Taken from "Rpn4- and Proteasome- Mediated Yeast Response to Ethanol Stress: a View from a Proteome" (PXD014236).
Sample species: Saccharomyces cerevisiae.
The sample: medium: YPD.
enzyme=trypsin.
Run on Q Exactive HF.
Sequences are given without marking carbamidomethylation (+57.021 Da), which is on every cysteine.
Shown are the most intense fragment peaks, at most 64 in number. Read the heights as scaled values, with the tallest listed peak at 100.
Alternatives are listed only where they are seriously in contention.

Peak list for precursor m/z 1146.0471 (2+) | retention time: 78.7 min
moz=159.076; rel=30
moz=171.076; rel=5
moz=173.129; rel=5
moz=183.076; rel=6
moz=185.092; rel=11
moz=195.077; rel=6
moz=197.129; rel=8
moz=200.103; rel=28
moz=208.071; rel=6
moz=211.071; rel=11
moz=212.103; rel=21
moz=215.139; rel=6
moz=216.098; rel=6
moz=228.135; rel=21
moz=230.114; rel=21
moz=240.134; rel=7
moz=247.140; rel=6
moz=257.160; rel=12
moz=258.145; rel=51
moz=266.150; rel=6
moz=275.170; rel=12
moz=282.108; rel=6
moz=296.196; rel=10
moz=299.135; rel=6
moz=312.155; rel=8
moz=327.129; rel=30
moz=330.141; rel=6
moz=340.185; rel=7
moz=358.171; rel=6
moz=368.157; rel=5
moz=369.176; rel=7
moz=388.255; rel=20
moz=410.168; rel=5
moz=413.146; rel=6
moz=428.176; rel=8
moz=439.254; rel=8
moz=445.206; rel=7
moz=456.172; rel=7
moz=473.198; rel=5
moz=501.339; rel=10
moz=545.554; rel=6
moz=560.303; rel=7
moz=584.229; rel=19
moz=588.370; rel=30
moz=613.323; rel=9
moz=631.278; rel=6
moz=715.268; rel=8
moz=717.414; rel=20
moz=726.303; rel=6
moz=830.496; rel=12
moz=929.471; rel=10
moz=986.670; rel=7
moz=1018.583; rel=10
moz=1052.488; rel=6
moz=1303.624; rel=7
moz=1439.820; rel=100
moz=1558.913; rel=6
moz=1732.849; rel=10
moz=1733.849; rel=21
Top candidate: SAAQSNPNDEQMSTIESLIQK, probability 0.99
Mods: none; Chemical formula: C93H155N27O38S; Calculated mass: 2290.0747 Da; Precursor error: +2.2 ppm; Bond coverage: 12 of 20; Neutral mass: 2290.080 Da
Marked peaks: 275.170 y2, 388.255 y3, 501.339 y4, 588.370 y5, 717.414 y6, 830.496 y7, 1018.583 y9, 1732.849 y15, 159.076 b2, 230.114 b3, 358.171 b4, 445.206 b5, 257.160 y2-H2O, 258.145 y2-NH3, 212.103 b3-H2O, 428.176 b5-NH3, 299.135 int. SNP, 327.129 int. PND, 330.141 int. QSN, 456.172 int. PNDE, 584.229 int. PNDEQ, 715.268 int. PNDEQM